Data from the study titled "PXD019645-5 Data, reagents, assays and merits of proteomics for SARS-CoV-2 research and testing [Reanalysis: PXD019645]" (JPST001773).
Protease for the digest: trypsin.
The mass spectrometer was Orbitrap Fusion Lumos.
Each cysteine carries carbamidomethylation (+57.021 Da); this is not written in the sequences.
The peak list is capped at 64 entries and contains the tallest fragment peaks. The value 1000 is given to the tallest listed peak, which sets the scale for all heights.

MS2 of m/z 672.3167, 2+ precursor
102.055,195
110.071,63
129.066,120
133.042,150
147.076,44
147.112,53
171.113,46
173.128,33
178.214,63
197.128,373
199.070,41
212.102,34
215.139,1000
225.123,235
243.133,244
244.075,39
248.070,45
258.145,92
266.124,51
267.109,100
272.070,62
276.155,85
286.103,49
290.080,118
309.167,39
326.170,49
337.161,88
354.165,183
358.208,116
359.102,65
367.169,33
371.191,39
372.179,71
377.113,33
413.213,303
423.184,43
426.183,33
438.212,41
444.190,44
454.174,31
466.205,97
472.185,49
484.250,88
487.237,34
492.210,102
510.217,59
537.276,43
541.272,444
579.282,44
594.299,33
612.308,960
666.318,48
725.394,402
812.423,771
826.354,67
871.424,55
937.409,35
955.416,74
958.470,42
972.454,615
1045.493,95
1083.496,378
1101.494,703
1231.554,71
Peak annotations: {"147.112": "y1 +K", "276.155": "y2 +E", "413.213": "y3 +H", "484.250": "y4 +A", "541.272": "y5 +G", "612.308": "y6 +A", "725.394": "y7 +I", "812.423": "y8 +S", "972.454": "y9 +C", "1101.494": "y10 +E", "243.133": "b2 +EI", "372.179": "b3 +E", "258.145": "y2-H2O", "594.299": "y6-H2O", "1083.496": "y10-H2O", "225.123": "b2-H2O", "354.165": "b3-H2O", "102.055": "a1", "215.139": "a2", "129.066": "int(AG)", "248.070": "int(CS)", "266.124": "int(GAH)", "267.109": "int(HE)", "272.070": "int(EC-H2O)", "290.080": "int(EC)", "337.161": "int(AGAH)", "359.102": "int(ECS-H2O)", "377.113": "int(ECS)", "110.071": "H immonium", "133.042": "C(cam) immonium"}
Top candidate: EIECSIAGAHEK
Est. probability: 99%
Other contenders: n/a
Mods: only the fixed ones
Elemental formula: C55H90N16O21S
Calculated mass: 1342.6187 Da
Precursor error: +0.1 ppm
Bonds covered: 10 of 11
Measured neutral mass: 1342.619 Da